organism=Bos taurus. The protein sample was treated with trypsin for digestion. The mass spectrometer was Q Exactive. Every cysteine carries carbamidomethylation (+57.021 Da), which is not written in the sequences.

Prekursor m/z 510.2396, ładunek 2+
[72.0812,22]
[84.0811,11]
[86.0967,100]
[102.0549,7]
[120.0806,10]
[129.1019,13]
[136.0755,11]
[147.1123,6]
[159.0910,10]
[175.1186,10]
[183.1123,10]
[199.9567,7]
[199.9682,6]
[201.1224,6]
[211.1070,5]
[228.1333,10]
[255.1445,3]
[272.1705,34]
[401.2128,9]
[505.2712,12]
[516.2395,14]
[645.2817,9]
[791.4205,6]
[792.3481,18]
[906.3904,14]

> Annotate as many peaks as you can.
86.0967 imm L/I | 272.1705 y2+ | 792.3481 y6+ | 516.2395 y4+ | 906.3904 y7+ | 175.1186 y1+ | 120.0806 imm F | 228.1333 b2+ | 401.2128 y3+ | 645.2817 y5+ | 102.0549 imm E | 211.1070 b2-NH3+ | 255.1445 y2-NH3+

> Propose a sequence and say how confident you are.
#1 INFEDEPR (high)

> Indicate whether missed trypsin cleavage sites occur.
None.

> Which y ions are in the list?
y1, y2, y3, y4, y5, y6 and y7.